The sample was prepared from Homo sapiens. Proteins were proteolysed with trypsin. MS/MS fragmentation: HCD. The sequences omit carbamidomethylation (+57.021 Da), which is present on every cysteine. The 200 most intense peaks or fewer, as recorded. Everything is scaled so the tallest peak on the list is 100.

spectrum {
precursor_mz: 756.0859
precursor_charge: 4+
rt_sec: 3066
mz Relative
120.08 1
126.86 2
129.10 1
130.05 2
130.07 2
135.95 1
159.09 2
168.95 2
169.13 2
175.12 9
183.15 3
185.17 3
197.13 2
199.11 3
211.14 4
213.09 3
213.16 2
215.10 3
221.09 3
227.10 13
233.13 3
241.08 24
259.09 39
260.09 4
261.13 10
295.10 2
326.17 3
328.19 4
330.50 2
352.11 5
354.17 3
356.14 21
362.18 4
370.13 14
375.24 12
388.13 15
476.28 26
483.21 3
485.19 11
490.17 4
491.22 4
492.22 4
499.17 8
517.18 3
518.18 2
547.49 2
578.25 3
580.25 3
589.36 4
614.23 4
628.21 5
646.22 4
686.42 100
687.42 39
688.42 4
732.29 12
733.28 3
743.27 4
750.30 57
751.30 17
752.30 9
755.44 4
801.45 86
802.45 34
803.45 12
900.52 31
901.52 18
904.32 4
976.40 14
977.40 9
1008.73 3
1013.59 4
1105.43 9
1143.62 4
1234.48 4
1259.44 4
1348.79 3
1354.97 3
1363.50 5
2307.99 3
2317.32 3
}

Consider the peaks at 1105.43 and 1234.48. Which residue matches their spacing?
The distance between the peaks is 129.05, which fits the residue mass of glutamate (E), 129.04.

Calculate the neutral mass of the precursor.
3020.314 Da, where the mass equals 4 times (m/z − 1.00728).

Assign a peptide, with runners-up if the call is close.
- M[Oxidation]LTESGDPEEEEEEEEELVDPLTTVR 0.99

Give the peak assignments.
y1 (175.12); y3 (375.24); y4 (476.28); y5 (589.36); y6 (686.42); y7 (801.45); y8 (900.52); y9 (1013.59); b2 (261.13); b3 (362.18); b4 (491.22); b5 (578.25); b7 (750.30); b9 (976.40); b10 (1105.43); b11 (1234.48); b2-CH4SO (197.13); b7-H2O (732.29); a2 (233.13); int PL-CO (183.15); int LV-CO (185.17); int PE-CO (199.11); int PL (211.14); int DP (213.09); int LV (213.16); int VD (215.10); int PE (227.10); int EE-H2O (241.08); int EE (259.09); int DPL (326.17); int LVD (328.19); int PEE (356.14); int EEE-H2O (370.13); int EEE (388.13); int PEEE (485.19); int EEEE (517.18); int PEEEE (614.23); int PEEEEE (743.27); int EE M+1 (260.09); y6 M+1 (687.42); y6 M+2 (688.42); b7 M+1 (751.30); y7 M+1 (802.45); y7 M+2 (803.45); y8 M+1 (901.52); b9 M+1 (977.40)